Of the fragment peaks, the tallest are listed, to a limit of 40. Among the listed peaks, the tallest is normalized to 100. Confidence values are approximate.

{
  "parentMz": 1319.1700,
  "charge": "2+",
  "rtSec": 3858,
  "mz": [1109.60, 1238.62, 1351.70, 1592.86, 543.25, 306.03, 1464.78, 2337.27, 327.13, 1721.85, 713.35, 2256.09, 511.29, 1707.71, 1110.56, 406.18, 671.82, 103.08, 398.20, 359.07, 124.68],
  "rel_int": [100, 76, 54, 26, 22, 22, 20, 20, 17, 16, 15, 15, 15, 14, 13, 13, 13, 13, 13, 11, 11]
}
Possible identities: {"LPDNVTFEEGALIEPLSVGIHAC[+57.0215]R": "probable, 90%"}
Mods: carbamidomethylation on C23
Monoisotopic mass: 2636.3268 Da
Intensity explained: 69%
Backbone bonds with an ion: 8 of 23
Source protein: Sorbitol dehydrogenase (SORD, Q00796)
Residues: 143-166
Neutral mass: 2636.325 Da
Residues the ladder does not order: L1-E9, G10-A11, P15-V18, G19-I20, A22-R24
Annotation: internal PDN at 327.13 | y3 at 406.18 | y4 at 543.25 | y6 at 713.35 | y10 at 1109.60 | y11 at 1238.62 | y12 at 1351.70 | y13 at 1464.78 | y15 at 1592.86 | b16-NH3 at 1721.85

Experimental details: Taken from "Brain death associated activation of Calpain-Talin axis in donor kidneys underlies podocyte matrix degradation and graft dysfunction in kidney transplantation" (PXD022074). Species of origin: Homo sapiens. Conditions of this sample: run type: fraction series; material: kidney cortex biopsy, pooled; fraction: gel slice 16. Peptides were generated by digestion with trypsin. Instrument of acquisition: Q Exactive HF.